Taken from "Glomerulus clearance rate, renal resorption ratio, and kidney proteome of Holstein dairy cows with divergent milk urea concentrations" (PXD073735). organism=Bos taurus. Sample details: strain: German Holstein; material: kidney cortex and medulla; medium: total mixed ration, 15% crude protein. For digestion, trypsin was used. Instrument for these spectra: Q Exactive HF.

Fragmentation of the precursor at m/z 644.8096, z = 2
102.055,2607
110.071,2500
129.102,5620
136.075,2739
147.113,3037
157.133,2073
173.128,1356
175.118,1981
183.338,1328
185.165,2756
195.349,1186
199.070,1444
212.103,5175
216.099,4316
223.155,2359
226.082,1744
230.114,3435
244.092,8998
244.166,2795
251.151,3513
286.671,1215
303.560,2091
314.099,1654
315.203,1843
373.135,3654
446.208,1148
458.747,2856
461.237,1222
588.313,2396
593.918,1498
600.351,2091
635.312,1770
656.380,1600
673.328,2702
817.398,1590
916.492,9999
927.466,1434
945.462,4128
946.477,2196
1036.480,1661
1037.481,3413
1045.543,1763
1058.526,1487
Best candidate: NEEPYGQLNPK [confident]
Chemical formula: C56H85N15O20; Calculated monoisotopic mass: 1287.6095 Da; Mass error: -3.8 ppm; Intensity explained: 47%; Source protein: Phosphatidylinositol 4-kinase type 2 (PI4K2A, A6QLN5); Location: 155-165; Taxon: Bos taurus; Measured neutral mass: 1287.605 Da; Stretches of unproven order: N1-E2, P4-Y5, G6-N9
Peak identities:
102.055,2607 <immonium E>
110.071,2500 <n/a>
129.102,5620 <y1-H2O>
136.075,2739 <immonium Y>
147.113,3037 <y1>
157.133,2073 <n/a>
173.128,1356 <n/a>
175.118,1981 <n/a>
183.338,1328 <n/a>
185.165,2756 <n/a>
195.349,1186 <n/a>
199.070,1444 <n/a>
212.103,5175 <n/a>
216.099,4316 <a2>
223.155,2359 <n/a>
226.082,1744 <b2-H2O>
230.114,3435 <n/a>
244.092,8998 <b2>
244.166,2795 <y2>
251.151,3513 <n/a>
286.671,1215 <n/a>
303.560,2091 <n/a>
314.099,1654 <n/a>
315.203,1843 <n/a>
373.135,3654 <b3>
446.208,1148 <n/a>
458.747,2856 <y8^2+>
461.237,1222 <n/a>
588.313,2396 <n/a>
593.918,1498 <n/a>
600.351,2091 <n/a>
635.312,1770 <n/a>
656.380,1600 <y6>
673.328,2702 <int. PYGQLN>
817.398,1590 <n/a>
916.492,9999 <y8>
927.466,1434 <n/a>
945.462,4128 <n/a>
946.477,2196 <n/a>
1036.480,1661 <n/a>
1037.481,3413 <n/a>
1045.543,1763 <y9>
1058.526,1487 <n/a>